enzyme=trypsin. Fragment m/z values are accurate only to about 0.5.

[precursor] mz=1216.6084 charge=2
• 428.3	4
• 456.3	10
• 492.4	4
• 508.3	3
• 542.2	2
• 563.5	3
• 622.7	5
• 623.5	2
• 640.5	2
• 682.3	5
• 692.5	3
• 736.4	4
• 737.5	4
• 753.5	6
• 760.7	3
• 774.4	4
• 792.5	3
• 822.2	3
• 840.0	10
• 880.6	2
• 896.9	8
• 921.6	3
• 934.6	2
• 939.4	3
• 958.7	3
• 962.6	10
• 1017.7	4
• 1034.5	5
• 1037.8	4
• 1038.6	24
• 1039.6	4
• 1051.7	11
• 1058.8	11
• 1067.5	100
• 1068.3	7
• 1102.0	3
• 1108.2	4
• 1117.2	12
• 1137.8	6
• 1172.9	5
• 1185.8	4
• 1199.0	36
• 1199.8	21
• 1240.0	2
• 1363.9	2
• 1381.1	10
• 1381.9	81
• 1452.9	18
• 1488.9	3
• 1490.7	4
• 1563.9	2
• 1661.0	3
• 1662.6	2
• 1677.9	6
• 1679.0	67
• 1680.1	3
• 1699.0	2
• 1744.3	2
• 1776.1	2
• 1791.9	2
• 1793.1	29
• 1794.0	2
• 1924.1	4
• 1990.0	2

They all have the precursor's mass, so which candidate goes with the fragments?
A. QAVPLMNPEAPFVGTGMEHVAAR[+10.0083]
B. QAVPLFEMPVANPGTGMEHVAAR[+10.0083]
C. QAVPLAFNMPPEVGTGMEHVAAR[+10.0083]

Option: A; peptide: QAVPLMNPEAPFVGTGMEHVAAR[+10.0083]. The counts of b and y ions that match are 17 for A, 8 for B and 11 for C.

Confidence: 99%
Peaks accounted for:
b5-NH3: 492.4
y5: 563.5
b6: 640.5
y6: 692.5
b7-NH3: 737.5
y16(2+): 840.0
y8: 880.6
y17(2+): 896.9
b9-H2O or y18(2+): 962.6
y10: 1038.6
y10 13C: 1039.6
b10: 1051.7
y20-H2O(2+): 1058.8
y20(2+): 1067.5
y21-H2O(2+): 1108.2
y21(2+): 1117.2
y11: 1137.8
y13-H2O: 1363.9
y13: 1381.9
y14: 1452.9
y15-H2O: 1563.9
y16-H2O: 1661.0
y16: 1679.0
y16 13C: 1680.1
y17-NH3: 1776.1
y17: 1793.1
y17 13C: 1794.0
y18: 1924.1
b19-NH3: 1990.0